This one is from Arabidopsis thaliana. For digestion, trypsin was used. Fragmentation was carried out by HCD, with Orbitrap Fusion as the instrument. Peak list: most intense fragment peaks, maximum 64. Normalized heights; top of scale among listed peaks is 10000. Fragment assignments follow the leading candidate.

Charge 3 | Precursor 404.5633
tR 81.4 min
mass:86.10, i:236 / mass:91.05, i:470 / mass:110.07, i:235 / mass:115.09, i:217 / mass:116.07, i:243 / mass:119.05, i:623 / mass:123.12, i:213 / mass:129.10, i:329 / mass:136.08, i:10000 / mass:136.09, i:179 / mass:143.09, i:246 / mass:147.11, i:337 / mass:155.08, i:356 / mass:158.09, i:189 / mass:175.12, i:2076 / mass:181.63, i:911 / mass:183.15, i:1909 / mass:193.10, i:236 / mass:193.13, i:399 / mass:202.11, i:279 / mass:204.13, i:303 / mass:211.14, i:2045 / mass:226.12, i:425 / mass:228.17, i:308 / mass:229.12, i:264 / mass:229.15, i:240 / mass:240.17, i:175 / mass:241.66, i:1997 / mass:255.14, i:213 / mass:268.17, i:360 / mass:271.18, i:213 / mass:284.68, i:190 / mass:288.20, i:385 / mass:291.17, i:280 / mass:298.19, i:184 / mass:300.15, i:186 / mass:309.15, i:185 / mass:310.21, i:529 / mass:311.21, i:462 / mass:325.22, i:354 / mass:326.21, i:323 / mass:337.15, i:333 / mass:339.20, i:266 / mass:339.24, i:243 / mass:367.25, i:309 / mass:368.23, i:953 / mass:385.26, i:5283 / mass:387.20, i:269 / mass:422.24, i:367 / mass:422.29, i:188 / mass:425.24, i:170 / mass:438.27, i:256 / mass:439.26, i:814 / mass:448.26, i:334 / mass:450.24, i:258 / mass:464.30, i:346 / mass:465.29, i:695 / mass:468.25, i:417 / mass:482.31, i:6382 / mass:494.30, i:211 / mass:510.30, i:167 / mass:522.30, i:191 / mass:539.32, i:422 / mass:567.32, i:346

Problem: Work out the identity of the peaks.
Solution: y1 +R = 175.12, y2 +L = 288.20, y3 +P = 385.26, y3++ = 193.13, y4 +P = 482.31, y4++ = 241.66, b2 +PL = 211.14, b3 +V = 310.21, b4 +E = 439.26, b5 +A = 510.30, b6 +G = 567.32, y1-NH3 = 158.09, y2-NH3 = 271.18, y3-H2O = 367.25, y3-NH3 = 368.23, y4-H2O = 464.30, y4-NH3 = 465.29, a2 = 183.15, a6 = 539.32, int VE = 229.12, int VEA = 300.15, immonium L/I = 86.10, immonium Y = 136.08

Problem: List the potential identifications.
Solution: PLVEAGYPPLR
ID confidence: confident
Also possible: none in contention

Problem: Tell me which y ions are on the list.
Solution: y1, y2, y3 and y4.

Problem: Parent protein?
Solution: DEAD-box ATP-dependent RNA helicase 35 (RH35, Q9LU46), residues 248 to 258.

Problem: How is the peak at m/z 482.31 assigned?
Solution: m/z 482.31 represents y4, namely the last 4 residues (PPLR), charge 1+.

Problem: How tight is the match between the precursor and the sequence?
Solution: The error is -2.4 ppm relative to the theoretical m/z of 404.5643.